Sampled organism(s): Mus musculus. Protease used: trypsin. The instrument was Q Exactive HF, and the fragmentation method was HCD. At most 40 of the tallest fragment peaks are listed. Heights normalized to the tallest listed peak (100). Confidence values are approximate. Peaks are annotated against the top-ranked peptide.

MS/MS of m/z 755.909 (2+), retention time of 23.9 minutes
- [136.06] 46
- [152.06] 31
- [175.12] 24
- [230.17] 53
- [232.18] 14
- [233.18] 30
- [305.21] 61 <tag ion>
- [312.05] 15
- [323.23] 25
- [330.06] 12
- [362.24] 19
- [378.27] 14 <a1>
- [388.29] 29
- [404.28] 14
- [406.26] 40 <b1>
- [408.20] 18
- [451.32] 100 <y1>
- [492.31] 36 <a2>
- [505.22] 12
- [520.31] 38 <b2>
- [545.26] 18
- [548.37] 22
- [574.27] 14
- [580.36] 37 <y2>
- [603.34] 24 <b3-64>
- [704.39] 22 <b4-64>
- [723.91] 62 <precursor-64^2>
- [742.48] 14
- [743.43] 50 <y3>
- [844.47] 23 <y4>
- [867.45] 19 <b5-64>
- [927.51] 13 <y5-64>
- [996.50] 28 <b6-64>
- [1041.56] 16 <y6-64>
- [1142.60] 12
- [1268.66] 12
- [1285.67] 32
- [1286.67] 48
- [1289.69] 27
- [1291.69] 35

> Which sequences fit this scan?
(tmtpro)-TNM(ox)TYEK(tmtpro) - 0.99

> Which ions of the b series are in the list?
b1 and b2.

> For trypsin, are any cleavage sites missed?
None.

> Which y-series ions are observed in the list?
y1, y2, y3 and y4.

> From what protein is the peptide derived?
Transcription factor ETV6 (Etv6, P97360), residues 383 to 389.